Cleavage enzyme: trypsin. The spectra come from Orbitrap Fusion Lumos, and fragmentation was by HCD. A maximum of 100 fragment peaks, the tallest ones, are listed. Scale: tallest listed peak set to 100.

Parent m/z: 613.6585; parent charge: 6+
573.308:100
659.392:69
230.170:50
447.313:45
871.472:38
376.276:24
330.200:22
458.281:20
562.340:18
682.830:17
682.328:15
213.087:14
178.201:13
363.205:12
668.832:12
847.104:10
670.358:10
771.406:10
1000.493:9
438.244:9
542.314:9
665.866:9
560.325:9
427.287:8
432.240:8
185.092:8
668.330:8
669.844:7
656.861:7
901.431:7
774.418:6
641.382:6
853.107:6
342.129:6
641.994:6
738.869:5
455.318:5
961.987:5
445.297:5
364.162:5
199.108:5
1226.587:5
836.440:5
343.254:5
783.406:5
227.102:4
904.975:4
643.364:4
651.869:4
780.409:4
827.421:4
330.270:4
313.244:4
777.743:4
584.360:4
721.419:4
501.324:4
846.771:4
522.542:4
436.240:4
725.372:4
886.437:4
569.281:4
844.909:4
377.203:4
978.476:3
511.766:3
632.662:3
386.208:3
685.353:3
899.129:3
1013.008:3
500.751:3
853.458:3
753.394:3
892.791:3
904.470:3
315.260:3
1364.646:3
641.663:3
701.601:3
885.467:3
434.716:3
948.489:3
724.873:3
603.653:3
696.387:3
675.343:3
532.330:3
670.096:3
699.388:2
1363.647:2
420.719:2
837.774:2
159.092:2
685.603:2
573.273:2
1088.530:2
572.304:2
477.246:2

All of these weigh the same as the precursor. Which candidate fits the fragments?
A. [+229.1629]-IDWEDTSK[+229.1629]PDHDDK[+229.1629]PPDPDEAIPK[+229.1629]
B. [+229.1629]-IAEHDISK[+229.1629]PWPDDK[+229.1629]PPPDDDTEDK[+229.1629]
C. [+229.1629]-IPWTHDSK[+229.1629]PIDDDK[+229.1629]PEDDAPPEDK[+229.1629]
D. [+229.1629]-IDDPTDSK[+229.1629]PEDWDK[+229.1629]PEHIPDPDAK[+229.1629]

D.

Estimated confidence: 99%
Peak annotations:
| m/z | ion |
|---|---|
| 376.276 | y1 |
| 447.313 | y2 |
| 562.340 | y3 |
| 659.392 | y4 |
| 330.200 | y4^2 |
| 774.418 | y5 |
| 871.472 | y6 |
| 436.240 | y6^2 |
| 343.254 | b1 |
| 458.281 | b2 |
| 573.308 | b3 |
| 670.358 | b4 |
| 771.406 | b5 |
| 886.437 | b6 |
| 665.866 | b8^2 |
| 641.382 | y4-H2O |
| 853.458 | y6-H2O |
| 753.394 | b5-H2O |
| 656.861 | b8-H2O^2 |
| 827.421 | b11-H2O^2 |
| 978.476 | b13-NH3^2 |
| 315.260 | a1 |
| 185.092 | int(DP-CO) |
| 199.108 | int(PT) |
| 213.087 | int(DP) |
| 227.102 | int(PE) |
| 342.129 | int(PED) |
| 364.162 | int(PEH) |
| 427.287 | int(SK[+229.1629]-H2O) |
| 445.297 | int(SK[+229.1629]) |
| 455.318 | int(K[+229.1629]P) |
| 477.246 | int(PEHI) |
| 542.314 | int(DSK[+229.1629]-H2O) |
| 560.325 | int(DSK[+229.1629]) |
| 584.360 | int(K[+229.1629]PE) |
| 699.388 | int(K[+229.1629]PED) |
| 721.419 | int(K[+229.1629]PEH) |
| 1000.493 | int(PEDWDK[+229.1629]) |
| 159.092 | W immonium |
| 230.170 | cleaved tag |